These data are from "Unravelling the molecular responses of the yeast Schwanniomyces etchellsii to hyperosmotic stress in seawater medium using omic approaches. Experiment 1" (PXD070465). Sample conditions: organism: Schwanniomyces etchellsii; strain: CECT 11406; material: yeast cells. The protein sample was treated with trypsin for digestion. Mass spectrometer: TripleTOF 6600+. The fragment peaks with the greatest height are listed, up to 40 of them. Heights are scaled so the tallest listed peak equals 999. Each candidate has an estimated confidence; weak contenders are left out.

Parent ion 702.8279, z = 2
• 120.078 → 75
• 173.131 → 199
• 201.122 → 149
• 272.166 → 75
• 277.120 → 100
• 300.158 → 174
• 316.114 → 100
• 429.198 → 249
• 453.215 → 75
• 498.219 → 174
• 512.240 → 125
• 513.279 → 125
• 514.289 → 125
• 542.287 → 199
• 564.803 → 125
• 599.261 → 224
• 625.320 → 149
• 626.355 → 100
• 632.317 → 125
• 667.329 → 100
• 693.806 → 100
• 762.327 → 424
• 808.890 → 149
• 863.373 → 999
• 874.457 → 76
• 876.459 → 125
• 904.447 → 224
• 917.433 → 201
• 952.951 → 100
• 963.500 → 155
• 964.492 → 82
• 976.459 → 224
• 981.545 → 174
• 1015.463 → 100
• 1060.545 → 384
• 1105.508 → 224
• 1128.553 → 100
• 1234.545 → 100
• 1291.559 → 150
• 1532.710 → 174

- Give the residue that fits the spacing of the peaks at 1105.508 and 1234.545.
  Here the gap is 129.037, a match for glutamate (E) with its residue mass of 129.043.

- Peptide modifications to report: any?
  Yes. Present: carbamidomethylation on C9.

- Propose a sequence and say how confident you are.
  LGEELTYTC(cam)YR
Assignment confidence: 99%
Runners-up: n/a

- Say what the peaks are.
  a3: 272.166
b3: 300.158
int(GEE): 316.114
b4: 429.198
y3: 498.219
a5: 514.289
b5: 542.287
y4: 599.261
b6-18: 625.320
y5: 762.327
y6: 863.373
y7: 976.459
y8: 1105.508
y9: 1234.545
y10: 1291.559

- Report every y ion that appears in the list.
  y3, y4, y5, y6, y7, y8, y9 and y10.

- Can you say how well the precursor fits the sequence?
  The calculated m/z equals 702.8268; accordingly, the error equals +1.5 ppm.

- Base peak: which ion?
  You are looking at y6 at m/z 863.373, which corresponds to the last 6 residues (TYTCYR), charge 1+.